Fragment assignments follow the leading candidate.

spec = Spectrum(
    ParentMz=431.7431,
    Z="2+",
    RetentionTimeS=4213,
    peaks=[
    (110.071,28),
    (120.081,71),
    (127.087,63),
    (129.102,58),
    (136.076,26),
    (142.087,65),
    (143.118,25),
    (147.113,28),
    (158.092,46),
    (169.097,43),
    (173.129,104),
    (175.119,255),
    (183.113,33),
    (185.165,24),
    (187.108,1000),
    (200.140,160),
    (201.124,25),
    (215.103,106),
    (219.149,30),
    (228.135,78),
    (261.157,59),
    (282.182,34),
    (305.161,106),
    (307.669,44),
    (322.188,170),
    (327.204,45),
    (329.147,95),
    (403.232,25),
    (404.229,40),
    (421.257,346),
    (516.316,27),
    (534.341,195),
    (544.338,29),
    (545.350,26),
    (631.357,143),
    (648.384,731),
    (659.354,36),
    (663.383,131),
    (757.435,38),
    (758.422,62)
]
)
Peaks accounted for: y1 +R at 175.119; y2 +F at 322.188; y3 +V at 421.257; y4 +I at 534.341; y5 +N at 648.384; b2 +DV at 215.103; b3 +N at 329.147; y1-NH3 at 158.092; y2-NH3 at 305.161; y3-NH3 at 404.229; y5-NH3 at 631.357; a2 at 187.108; NI-CO internal at 200.140; NI internal at 228.135; VNI internal at 327.204; Imm-F at 120.081
Interpretation: DVNIVFR - 99%
Calculated monoisotopic mass: 861.4709 Da
Error: +0.9 ppm
Explained intensity: 77%
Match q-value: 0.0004
Taxon: Mycobacterium tuberculosis
Measured neutral mass: 861.472 Da
Order not fixed by the main ion series: D1-V2

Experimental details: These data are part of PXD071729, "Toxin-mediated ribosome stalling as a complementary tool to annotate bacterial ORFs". Source organism: Mycobacterium tuberculosis H37Rv. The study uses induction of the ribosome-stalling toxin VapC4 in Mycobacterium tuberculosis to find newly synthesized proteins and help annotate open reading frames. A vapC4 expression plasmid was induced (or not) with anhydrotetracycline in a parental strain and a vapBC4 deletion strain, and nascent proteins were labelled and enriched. Cleavage enzyme: trypsin. Acquired on Orbitrap Eclipse.